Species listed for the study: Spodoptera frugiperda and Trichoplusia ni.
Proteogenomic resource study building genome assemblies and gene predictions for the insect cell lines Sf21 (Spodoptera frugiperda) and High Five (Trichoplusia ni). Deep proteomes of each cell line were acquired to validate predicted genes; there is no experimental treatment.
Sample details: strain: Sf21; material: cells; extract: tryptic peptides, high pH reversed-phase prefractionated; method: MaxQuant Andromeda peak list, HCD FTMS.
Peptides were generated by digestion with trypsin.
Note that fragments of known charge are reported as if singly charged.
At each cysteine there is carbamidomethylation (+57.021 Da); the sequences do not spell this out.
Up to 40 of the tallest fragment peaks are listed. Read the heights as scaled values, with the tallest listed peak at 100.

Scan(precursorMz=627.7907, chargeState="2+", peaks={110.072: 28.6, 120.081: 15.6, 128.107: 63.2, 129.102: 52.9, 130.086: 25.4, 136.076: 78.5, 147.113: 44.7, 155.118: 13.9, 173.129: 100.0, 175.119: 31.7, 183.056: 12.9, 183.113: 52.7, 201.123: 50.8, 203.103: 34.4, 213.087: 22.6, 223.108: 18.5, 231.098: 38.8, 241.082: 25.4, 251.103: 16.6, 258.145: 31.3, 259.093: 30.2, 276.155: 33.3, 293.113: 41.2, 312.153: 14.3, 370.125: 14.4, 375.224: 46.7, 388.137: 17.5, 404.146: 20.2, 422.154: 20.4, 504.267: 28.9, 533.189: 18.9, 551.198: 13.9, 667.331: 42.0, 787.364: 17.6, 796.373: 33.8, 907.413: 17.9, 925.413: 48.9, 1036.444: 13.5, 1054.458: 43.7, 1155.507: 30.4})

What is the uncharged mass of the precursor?
Multiplying (m/z − 1.00728) by 2 gives a neutral mass of 1253.567 Da.

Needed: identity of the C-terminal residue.
Residue: lysine (K).

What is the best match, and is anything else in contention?
VTEEEYEVEK
ID confidence: very strong

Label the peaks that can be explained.
  173.129 a2
  136.076 imm(Y)
  129.102 y1-H2O
  183.113 b2-H2O
  201.123 b2
  925.413 y7
  375.224 y3
  147.113 y1
  1054.458 y8
  667.331 y5
  293.113 int EY
  231.098 int TE
  203.103 int TE-CO
  796.373 y6
  276.155 y2
  258.145 y2-H2O
  1155.507 y9
  259.093 int EE
  504.267 y4
  130.086 y1-NH3
  241.082 int EE-H2O
  213.087 int TE-H2O
  422.154 int EEY
  404.146 int EEY-H2O
  907.413 y7-H2O
  388.137 int EEE
  370.125 int EEE-H2O
  312.153 b3-H2O
  551.198 int EEEY
  1036.444 y8-H2O

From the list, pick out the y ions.
y1, y2, y3, y4, y5, y6, y7, y8 and y9.